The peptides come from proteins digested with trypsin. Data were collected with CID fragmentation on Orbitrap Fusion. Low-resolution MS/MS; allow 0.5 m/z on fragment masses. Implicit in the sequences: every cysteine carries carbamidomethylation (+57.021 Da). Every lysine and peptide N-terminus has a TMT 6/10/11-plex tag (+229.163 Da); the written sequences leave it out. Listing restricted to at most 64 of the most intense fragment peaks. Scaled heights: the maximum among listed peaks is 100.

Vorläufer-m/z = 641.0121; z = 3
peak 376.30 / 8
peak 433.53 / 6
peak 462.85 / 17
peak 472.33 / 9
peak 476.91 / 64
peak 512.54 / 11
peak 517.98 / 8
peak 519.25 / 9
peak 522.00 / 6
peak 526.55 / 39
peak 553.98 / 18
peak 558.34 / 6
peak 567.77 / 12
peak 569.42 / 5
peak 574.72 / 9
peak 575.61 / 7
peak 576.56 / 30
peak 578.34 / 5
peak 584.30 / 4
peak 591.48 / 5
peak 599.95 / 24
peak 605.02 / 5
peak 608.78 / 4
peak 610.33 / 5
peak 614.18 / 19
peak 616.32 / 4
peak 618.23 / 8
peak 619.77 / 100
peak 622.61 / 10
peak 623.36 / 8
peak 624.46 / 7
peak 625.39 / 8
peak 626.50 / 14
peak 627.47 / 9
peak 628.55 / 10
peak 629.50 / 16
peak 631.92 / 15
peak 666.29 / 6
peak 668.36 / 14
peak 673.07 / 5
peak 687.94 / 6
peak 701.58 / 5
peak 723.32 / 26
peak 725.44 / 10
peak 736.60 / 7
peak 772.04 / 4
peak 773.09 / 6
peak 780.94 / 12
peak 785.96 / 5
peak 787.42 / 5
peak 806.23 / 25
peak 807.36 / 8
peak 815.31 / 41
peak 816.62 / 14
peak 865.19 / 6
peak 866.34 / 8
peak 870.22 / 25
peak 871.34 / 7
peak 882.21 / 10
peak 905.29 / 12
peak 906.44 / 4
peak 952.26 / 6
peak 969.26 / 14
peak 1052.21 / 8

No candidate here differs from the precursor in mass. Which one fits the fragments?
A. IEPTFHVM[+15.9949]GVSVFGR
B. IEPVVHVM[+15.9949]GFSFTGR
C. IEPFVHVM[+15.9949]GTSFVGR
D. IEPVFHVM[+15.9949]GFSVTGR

IEPVFHVM[+15.9949]GFSVTGR, option D. b and y ions matched: 6 for A, 7 for B, 14 for C and 18 for D.

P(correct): 99%
What each peak is: b2 (472.33), b6^2+ (476.91), y5 (519.25), b7^2+ (526.55), y10^2+ (553.98), b8^2+ (599.95), b9^2+ (628.55), y6 (666.29), b4 (668.36), y7 (723.32), y13^2+ (725.44), b5 (815.31), y8 (870.22), y8 isotope (871.34), y9 (969.26)